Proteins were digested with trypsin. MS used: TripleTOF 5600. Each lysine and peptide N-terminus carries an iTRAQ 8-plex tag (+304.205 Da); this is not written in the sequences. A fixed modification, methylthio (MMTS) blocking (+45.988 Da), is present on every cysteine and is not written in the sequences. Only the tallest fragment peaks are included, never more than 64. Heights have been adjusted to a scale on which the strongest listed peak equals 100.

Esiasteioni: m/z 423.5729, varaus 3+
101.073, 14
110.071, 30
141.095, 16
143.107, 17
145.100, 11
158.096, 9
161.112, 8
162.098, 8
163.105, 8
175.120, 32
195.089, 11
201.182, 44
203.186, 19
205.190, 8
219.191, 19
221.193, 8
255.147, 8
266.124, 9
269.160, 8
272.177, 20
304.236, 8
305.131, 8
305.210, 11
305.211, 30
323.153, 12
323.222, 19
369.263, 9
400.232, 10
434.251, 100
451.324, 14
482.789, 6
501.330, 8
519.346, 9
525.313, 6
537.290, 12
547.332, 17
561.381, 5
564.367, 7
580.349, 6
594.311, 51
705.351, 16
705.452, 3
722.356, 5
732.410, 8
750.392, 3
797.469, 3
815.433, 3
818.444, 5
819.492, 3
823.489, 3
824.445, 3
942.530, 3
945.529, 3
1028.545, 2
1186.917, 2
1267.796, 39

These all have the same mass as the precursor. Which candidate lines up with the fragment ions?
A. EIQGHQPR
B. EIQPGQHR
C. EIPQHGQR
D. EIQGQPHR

Choice A, EIQGHQPR. The b and y ion matches total 9 for A, 5 for B, 4 for C and 7 for D.

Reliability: confident, 99%
Peaks accounted for: {"b1": 434.251, "y5": 594.311, "y1": 175.120, "cleaved tag": 305.211, "H immonium": 110.071, "y2": 272.177, "b2": 547.332, "y6-NH3": 705.351, "y4": 537.290, "GH internal": 195.089, "y3": 400.232, "a2": 519.346, "HQ internal": 266.124, "y2-NH3": 255.147, "b4": 732.410, "y6": 722.356}